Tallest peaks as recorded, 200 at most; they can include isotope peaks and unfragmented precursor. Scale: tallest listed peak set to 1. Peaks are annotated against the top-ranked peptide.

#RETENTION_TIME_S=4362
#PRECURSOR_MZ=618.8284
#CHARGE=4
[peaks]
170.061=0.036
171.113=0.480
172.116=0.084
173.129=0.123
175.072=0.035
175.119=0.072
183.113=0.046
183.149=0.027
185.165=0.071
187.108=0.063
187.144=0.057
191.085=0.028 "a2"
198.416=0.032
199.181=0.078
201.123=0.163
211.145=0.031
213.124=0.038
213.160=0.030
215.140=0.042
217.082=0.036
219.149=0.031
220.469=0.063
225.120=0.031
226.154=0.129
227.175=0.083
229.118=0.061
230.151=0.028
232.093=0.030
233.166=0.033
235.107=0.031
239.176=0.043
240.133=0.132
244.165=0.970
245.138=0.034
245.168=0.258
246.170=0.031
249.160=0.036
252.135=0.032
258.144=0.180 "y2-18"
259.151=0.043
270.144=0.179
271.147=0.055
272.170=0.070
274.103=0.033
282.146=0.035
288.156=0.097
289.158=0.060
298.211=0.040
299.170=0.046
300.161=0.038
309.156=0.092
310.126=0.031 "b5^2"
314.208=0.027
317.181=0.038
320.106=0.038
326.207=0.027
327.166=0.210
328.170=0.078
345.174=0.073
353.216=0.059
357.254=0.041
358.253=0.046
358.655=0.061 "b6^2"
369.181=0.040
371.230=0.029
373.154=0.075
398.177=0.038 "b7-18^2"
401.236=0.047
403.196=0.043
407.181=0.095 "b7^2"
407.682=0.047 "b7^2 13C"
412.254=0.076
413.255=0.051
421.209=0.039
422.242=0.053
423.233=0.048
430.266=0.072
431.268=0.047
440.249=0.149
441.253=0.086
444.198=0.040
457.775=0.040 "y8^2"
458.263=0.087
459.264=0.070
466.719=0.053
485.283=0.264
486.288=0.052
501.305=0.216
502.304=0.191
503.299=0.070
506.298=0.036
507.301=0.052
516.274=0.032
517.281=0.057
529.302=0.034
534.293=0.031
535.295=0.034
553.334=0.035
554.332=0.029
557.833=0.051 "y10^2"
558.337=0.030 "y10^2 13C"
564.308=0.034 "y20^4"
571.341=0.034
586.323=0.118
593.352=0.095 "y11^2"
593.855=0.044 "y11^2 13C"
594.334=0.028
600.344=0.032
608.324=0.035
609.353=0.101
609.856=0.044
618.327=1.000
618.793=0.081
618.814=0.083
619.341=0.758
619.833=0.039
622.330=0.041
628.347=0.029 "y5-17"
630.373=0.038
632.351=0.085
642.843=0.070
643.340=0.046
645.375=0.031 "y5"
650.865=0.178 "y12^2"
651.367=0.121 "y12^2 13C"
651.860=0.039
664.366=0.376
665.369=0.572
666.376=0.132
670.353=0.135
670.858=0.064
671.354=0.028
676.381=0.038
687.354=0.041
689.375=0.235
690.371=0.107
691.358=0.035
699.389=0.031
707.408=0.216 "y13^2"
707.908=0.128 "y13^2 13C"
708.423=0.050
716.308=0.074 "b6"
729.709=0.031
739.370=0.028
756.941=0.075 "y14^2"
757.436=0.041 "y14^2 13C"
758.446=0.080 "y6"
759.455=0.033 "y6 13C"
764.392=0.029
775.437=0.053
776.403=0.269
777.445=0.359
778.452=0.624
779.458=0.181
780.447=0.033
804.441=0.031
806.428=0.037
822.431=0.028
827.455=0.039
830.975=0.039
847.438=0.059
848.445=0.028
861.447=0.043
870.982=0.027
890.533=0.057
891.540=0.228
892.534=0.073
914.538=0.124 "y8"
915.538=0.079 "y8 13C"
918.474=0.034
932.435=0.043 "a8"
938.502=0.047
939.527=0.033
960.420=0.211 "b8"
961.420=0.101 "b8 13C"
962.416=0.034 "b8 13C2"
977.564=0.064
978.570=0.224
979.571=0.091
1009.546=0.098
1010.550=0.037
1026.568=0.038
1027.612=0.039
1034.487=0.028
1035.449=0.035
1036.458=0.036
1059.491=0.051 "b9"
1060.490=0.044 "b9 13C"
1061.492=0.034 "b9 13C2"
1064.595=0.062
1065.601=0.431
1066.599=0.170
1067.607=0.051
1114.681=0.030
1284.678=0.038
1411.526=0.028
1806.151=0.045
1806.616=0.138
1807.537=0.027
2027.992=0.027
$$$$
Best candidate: SMERDPPFVLDASLGVINRVEK [90%]
Modifications: none
Molecular formula: C108H178N30O34S
Monoisotopic mass: 2471.2842 Da
Error: +0.1 ppm
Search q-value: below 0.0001
Protein: Phosphatidylinositol-3,5-bisphosphate 3-phosphatase MTMR2 (MTMR2, Q13614)
Location: 116-137
Precursor neutral mass: 2471.284 Da
Probably co-isolated: GLSSLLYGSIPK/2 at m/z 617.86, with b2 171.113, y2 244.165, b4 345.174, b5 458.263, y5 501.305, b6 571.341, y6 664.366, y7 777.445, y8 890.533, y9 977.564, y10 1064.595

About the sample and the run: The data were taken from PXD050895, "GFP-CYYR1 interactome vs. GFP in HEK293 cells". The sample derives from Homo sapiens. The sample: strain: HEK293; material: cell lysate; extract: GFP-Trap affinity pull-down. The proteins were cleaved with trypsin. The instrument was Q Exactive HF-X, and the fragmentation method was HCD.